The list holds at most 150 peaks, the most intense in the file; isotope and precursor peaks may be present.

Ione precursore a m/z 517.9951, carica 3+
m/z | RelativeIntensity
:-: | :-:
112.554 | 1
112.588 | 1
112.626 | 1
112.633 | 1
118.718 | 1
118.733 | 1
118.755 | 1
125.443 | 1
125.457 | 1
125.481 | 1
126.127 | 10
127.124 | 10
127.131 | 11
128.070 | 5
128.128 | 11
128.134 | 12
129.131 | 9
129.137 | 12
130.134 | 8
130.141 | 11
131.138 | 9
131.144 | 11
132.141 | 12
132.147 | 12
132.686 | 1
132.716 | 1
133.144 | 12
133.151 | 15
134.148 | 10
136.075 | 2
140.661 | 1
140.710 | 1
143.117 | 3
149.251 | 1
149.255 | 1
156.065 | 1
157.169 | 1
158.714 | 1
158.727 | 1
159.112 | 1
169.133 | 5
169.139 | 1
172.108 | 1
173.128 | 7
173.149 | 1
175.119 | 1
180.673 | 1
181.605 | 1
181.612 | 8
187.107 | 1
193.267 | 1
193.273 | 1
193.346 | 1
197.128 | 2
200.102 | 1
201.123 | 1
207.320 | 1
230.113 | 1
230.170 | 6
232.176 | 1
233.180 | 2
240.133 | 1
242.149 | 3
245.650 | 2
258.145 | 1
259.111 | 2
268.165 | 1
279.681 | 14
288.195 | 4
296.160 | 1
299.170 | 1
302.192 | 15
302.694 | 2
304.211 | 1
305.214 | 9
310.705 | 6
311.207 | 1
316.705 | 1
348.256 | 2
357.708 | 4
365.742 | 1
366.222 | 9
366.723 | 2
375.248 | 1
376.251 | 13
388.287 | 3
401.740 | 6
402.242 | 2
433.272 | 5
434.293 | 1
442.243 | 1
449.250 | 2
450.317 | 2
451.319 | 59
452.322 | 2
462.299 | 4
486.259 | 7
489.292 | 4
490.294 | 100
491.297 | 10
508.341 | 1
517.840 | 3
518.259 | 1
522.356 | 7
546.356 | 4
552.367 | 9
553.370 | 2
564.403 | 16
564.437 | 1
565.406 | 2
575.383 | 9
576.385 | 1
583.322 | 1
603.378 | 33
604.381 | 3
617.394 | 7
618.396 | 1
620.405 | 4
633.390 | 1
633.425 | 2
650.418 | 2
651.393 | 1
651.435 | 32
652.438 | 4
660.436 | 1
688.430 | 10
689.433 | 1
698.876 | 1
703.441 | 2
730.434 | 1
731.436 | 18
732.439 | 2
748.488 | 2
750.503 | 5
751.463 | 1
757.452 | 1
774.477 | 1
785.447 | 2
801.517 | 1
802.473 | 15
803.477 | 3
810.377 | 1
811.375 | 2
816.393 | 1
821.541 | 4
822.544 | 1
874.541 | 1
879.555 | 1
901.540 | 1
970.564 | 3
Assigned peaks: 126.127 -> tag reporter, 127.124 -> tag reporter, 127.131 -> tag reporter, 128.128 -> tag reporter, 128.134 -> tag reporter, 129.131 -> tag reporter, 129.137 -> tag reporter, 130.134 -> tag reporter, 130.141 -> tag reporter, 131.138 -> tag reporter, 131.144 -> tag reporter, 132.141 -> tag reporter, 132.147 -> tag reporter, 133.144 -> tag reporter, 133.151 -> tag reporter, 134.148 -> tag reporter, 159.112 -> VS-CO internal, 172.108 -> QA-CO internal, 173.128 -> SL-CO internal, 187.107 -> VS internal, 200.102 -> QA internal, 201.123 -> SL internal, 240.133 -> AVS-H2O internal, 242.149 -> IQ internal, 258.145 -> AVS internal, 299.170 -> QAV internal, 305.214 -> intact tag, 348.256 -> a1, 376.251 -> b1, 434.293 -> y1-NH3, 451.319 -> y1, 452.322 -> y1 13C, 462.299 -> a2, 490.294 -> b2, 491.297 -> b2 13C, 564.403 -> y2, 565.406 -> y2 13C, 575.383 -> a3, 576.385 -> a3 13C, 603.378 -> b3, 604.381 -> b3 13C, 633.425 -> y3-H2O, 651.435 -> y3, 652.438 -> y3 13C, 703.441 -> a4, 731.436 -> b4, 732.439 -> b4 13C, 750.503 -> y4, 774.477 -> a5, 785.447 -> b5-NH3, 802.473 -> b5, 803.477 -> b5 13C, 821.541 -> y5, 822.544 -> y5 13C, 901.540 -> b6, 970.564 -> b7-H2O
Top candidate: [TMTpro]-ANIQAVSLK[TMTpro] (almost certain, 99%)
Modifications: a TMTpro tag on the N-terminus and a TMTpro tag on K9
Mass error: -0.4 ppm
Bonds covered: 8 of 8
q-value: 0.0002
Species: Homo sapiens
Neutral mass: 1550.963 Da

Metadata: Source organism: Homo sapiens. Sample details: material: Merkel cell carcinoma cells. Proteins were subjected to digestion with trypsin. Instrument: Orbitrap Eclipse; fragmentation: HCD.